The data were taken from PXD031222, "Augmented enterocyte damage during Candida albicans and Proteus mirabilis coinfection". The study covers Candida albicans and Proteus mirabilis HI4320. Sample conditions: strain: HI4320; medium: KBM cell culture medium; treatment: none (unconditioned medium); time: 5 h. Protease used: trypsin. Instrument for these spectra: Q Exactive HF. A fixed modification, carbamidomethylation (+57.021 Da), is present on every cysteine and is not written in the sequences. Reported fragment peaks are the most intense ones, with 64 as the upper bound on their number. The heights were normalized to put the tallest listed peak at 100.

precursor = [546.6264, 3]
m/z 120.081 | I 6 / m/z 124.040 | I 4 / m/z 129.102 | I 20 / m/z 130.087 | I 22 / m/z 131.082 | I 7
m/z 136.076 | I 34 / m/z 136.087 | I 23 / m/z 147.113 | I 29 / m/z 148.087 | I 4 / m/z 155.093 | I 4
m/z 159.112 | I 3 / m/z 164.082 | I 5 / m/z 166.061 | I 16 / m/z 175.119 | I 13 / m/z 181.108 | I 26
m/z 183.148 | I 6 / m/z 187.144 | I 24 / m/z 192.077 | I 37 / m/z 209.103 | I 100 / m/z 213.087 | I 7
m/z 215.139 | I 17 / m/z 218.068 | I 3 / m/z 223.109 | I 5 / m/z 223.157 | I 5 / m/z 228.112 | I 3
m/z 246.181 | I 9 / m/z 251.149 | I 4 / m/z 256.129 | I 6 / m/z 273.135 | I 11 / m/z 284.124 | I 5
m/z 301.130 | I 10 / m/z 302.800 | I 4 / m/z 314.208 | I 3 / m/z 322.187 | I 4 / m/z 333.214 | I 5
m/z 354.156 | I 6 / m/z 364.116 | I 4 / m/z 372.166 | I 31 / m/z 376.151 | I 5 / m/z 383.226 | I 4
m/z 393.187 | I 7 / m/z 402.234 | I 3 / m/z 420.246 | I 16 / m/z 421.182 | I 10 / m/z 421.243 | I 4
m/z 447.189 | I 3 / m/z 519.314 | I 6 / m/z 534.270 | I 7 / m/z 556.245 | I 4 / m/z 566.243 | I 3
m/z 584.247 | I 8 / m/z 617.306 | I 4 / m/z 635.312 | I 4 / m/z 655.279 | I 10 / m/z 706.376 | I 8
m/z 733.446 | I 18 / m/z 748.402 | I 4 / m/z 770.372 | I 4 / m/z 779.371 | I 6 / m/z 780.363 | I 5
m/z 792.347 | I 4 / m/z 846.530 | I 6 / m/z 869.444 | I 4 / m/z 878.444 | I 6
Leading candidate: AHYPDAHITLVSSVK (confidence 99%)
Modified residues: none | Elemental formula: C74H116N20O22 | Precursor error: +0.0 ppm | From protein: Lipopolysaccharide core biosynthesis glycosyl transferase (PMI3172, B4F128) | Position in protein: 61-75 | Species: Proteus mirabilis | Measured neutral mass: 1636.857 Da
What each peak is: 209.10 (b2), 136.08 (immonium Y), 372.17 (b3), 147.11 (y1), 181.11 (a2), 187.14 (int IT-CO), 130.09 (y1-NH3), 129.10 (y1-H2O), 733.45 (y7), 215.14 (int IT), 420.25 (y4), 273.14 (int HY-CO), 301.13 (int HY), 655.28 (b6), 421.18 (int PDAH), 246.18 (y2), 584.25 (b5), 706.38 (y13-H2O++), 213.09 (int PD), 534.27 (int PDAHI), 354.16 (b3-H2O), 519.31 (y5), 846.53 (y8), 376.15 (int YPD), 333.21 (y3), 223.16 (int HI-CO), 284.12 (int PDA), 251.15 (int HI), 322.19 (int AHI), 792.35 (b7), 635.31 (int PDAHIT), 447.19 (int YPDA), 314.21 (int TLV), 402.23 (y4-H2O)